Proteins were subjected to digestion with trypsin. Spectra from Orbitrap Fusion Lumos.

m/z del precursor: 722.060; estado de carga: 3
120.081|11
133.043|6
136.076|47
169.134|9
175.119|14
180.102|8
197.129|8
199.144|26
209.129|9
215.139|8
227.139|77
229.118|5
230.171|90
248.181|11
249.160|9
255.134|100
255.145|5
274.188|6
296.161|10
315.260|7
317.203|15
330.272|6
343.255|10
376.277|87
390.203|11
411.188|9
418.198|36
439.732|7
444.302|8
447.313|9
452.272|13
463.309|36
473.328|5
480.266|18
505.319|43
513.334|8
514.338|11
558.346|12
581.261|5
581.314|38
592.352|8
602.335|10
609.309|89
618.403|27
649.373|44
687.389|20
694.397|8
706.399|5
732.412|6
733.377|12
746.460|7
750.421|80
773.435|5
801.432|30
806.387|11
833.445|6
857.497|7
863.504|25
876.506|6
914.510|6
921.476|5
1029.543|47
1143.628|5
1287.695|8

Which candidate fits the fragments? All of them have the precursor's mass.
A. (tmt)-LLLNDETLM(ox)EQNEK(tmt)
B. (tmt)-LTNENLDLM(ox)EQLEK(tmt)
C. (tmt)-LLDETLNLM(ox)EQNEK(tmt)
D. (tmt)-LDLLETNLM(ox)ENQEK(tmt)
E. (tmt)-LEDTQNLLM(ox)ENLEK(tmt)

B, which is (tmt)-LTNENLDLM(ox)EQLEK(tmt).

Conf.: 0.99
Annotation:
- 230.171: cleaved tag
- 376.277: y1
- 1029.543: b7
- 505.319: y2
- 801.432: b5
- 618.403: y3
- 687.389: b4
- 558.346: b3
- 343.255: b1
- 444.302: b2
- 315.260: a1
- 746.460: y4
- 857.497: y5-18
- 914.510: b6
- 773.435: a5